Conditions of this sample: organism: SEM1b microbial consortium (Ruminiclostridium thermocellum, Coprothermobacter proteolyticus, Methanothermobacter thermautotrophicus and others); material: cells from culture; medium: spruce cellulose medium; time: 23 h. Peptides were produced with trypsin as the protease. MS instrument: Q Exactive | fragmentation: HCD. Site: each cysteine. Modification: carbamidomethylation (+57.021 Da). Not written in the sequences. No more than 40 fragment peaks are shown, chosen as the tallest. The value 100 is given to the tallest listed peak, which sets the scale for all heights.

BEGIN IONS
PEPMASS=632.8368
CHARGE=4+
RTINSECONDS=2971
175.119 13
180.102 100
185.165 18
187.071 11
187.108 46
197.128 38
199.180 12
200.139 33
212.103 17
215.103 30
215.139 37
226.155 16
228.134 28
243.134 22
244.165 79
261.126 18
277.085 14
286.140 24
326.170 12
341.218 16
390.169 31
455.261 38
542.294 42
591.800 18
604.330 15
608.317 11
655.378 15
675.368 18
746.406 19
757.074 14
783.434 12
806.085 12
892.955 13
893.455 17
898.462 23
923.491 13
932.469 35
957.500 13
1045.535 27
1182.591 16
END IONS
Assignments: y2 +PK = 244.165, y4 +PN = 455.261, y4++ = 228.134, y5 +S = 542.294, y6 +I = 655.378, y7 +Q = 783.434, y8 +D = 898.462, y9 +F = 1045.535, y10 +H = 1182.591, y10++ = 591.800, y15++ = 892.955, b2 +LM[+15.9949] = 261.126, b3 +E = 390.169, y2-H2O = 226.155, b2-CH4SO = 197.128, b3-CH4SO = 326.170, int QVL = 341.218, y15++ iso1 = 893.455
Possible identities:
- LM[+15.9949]ELLKDFQVLHFDQISPNPK, 99%
Modifications: oxidation on M2; Calculated monoisotopic mass: 2527.3145 Da; Precursor error: +1.4 ppm; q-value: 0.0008; Source protein: NADPH-dependent butanol dehydrogenase (COPRO5265_1050, B5Y9C1); Taxon: Coprothermobacter proteolyticus; Specificity: one end was not made by the enzyme; Residues the ladder does not order: L1-M2, L4-K6, D7-L11, P18-N19, P20-K21